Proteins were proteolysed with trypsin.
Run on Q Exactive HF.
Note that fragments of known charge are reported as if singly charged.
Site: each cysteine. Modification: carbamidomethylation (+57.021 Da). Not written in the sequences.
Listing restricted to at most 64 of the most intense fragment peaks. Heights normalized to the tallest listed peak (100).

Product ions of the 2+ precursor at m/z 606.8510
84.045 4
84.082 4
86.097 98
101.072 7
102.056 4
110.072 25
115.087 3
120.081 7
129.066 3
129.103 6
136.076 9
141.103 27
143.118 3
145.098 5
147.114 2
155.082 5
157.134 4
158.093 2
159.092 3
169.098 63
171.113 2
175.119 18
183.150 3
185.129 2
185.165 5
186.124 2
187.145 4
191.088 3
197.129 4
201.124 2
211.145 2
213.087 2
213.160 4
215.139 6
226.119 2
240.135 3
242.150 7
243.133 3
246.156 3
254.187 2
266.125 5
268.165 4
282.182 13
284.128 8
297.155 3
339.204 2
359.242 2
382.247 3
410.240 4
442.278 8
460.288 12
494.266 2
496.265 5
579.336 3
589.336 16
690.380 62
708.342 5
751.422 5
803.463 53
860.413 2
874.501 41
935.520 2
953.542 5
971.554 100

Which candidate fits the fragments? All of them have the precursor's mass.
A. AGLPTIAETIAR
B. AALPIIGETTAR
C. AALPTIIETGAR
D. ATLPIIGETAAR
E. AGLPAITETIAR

AGLPAITETIAR, option E.

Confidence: 99%
Peak annotations:
m/z 971.554: y9
m/z 86.097: imm L/I
m/z 169.098: internal PA
m/z 690.380: y6
m/z 803.463: y7
m/z 874.501: y8
m/z 141.103: internal PA-CO
m/z 175.119: y1
m/z 589.336: y5
m/z 282.182: internal LPA
m/z 460.288: y4
m/z 442.278: y4-H2O
m/z 101.072: a2
m/z 242.150: b3
m/z 215.139: internal IT
m/z 953.542: y9-H2O
m/z 197.129: internal IT-H2O
m/z 410.240: b5
m/z 157.134: internal AI-CO
m/z 268.165: internal GLP
m/z 102.056: imm E
m/z 187.145: internal IT-CO
m/z 84.045: imm E-H2O
m/z 183.150: internal LP-CO
m/z 129.066: b2
m/z 143.118: internal GL-CO
m/z 382.247: a5
m/z 246.156: y2
m/z 359.242: y3
m/z 211.145: internal LP
m/z 339.204: b4
m/z 185.129: internal AI
m/z 158.093: y1-NH3
m/z 171.113: internal GL